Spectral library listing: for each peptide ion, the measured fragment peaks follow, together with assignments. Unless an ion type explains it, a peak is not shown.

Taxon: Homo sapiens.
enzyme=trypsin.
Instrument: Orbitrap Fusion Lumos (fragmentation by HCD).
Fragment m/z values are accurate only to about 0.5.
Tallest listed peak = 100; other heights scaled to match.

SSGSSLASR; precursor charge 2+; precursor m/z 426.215
mass_to_charge = 147.11; y = 70; assignment = a2
mass_to_charge = 175.11; y = 59; assignment = b2 or y1
mass_to_charge = 214.17; y = 30; assignment = b3-H2O
mass_to_charge = 232.10; y = 23; assignment = b3
mass_to_charge = 333.07; y = 43; assignment = y3
mass_to_charge = 428.31; y = 21; assignment = y4-H2O
mass_to_charge = 446.22; y = 100; assignment = y4
mass_to_charge = 533.34; y = 21; assignment = y5
mass_to_charge = 677.38; y = 25; assignment = y7
Confidence: very high

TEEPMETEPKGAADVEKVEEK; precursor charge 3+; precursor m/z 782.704
mass_to_charge = 203.08; y = 89; assignment = a2
mass_to_charge = 213.07; y = 13; assignment = b2-H2O
mass_to_charge = 229.07; y = 24; assignment = b4^2
mass_to_charge = 231.11; y = 100; assignment = b2
mass_to_charge = 258.14; y = 11; assignment = y2-H2O
mass_to_charge = 276.17; y = 11; assignment = y2
mass_to_charge = 342.16; y = 9; assignment = b3-H2O
mass_to_charge = 360.14; y = 14; assignment = b3
mass_to_charge = 387.17; y = 15; assignment = y3-H2O
mass_to_charge = 405.22; y = 11; assignment = y3
mass_to_charge = 504.22; y = 12; assignment = y4
mass_to_charge = 570.26; y = 10; assignment = b5-H2O
mass_to_charge = 588.23; y = 14; assignment = b5
mass_to_charge = 632.39; y = 11; assignment = y5
mass_to_charge = 761.38; y = 10; assignment = y6
mass_to_charge = 860.42; y = 10; assignment = y7
mass_to_charge = 945.41; y = 11; assignment = y17^2
mass_to_charge = 994.47; y = 22; assignment = y18^2
mass_to_charge = 1174.64; y = 27; assignment = y11
mass_to_charge = 1175.60; y = 13; assignment = y11 isotope
mass_to_charge = 1399.77; y = 32; assignment = y13
mass_to_charge = 1400.76; y = 21; assignment = y13 isotope
Confidence: very high